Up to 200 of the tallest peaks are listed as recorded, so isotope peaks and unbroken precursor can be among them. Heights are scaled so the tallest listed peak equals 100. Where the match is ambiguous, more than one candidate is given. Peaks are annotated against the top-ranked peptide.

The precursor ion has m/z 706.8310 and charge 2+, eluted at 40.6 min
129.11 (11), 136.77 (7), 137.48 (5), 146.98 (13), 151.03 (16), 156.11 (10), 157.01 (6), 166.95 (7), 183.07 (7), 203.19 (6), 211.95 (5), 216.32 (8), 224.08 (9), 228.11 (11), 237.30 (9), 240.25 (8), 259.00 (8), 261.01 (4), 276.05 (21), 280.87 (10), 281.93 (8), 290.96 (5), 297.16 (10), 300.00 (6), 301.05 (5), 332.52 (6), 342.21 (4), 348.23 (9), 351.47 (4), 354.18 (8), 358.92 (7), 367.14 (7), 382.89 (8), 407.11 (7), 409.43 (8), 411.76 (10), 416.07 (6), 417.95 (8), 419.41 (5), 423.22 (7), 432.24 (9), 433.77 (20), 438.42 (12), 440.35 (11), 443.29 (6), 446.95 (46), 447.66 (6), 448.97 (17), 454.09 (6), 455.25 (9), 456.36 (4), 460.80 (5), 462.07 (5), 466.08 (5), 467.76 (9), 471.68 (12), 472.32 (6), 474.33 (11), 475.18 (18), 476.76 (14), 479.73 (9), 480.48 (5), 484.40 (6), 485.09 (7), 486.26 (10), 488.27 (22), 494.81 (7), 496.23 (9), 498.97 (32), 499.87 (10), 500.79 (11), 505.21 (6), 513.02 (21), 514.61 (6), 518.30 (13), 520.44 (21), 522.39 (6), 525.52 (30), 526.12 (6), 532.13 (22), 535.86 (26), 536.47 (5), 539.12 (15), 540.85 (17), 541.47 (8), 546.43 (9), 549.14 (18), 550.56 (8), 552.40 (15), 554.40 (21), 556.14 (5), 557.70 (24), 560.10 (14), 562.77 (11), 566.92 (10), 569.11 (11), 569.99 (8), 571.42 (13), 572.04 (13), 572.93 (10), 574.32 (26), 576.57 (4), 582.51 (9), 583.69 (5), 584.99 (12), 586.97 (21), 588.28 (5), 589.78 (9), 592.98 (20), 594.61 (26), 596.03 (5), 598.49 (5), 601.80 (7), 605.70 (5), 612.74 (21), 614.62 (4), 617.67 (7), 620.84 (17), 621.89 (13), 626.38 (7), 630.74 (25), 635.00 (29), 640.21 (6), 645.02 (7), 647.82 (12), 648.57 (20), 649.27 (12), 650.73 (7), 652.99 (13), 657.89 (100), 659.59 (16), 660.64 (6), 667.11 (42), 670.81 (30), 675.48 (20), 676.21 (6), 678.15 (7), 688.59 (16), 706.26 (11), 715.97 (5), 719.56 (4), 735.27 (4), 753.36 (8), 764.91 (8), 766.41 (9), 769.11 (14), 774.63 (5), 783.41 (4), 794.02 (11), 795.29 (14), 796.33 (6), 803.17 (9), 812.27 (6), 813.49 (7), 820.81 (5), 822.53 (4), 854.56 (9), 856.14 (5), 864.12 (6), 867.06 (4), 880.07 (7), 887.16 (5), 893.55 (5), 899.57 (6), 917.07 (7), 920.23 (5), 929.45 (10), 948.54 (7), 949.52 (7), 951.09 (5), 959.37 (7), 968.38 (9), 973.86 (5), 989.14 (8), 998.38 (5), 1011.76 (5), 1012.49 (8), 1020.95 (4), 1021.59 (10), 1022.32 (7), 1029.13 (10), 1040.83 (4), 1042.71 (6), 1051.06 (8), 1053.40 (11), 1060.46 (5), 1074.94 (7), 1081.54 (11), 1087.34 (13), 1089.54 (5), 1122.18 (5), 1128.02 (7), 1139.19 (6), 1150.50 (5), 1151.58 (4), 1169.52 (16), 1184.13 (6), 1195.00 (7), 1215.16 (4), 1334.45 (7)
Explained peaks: 520.44 (y4) | 648.57 (y5 +K) | 228.11 (b2 +RA) | 893.55 (b7) | 554.40 (b5-H3PO4) | 657.89 (parent-H3PO4²⁺)
Possible sequences:
- RAS[+79.9663]QELKDEEK (98%)
Elemental formula: C54H94N17O25P
Monoisotopic mass: 1411.6344 Da
Matched intensity: 8%
Bonds covered: 3 of 10
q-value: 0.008
Source protein: Osmolarity two-component system protein SSK1 (SSK1, Q07084)
Precursor neutral mass: 1411.647 Da
Residues the ladder does not order: R1-A2, S3-L6, D8-K11

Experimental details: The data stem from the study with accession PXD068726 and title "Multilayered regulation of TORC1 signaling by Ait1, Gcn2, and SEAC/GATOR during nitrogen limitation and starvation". Source species: Saccharomyces cerevisiae. The peptides result from digestion with trypsin. MS instrument: Orbitrap Fusion Lumos. Expect fragment mass errors of up to 0.5 m/z.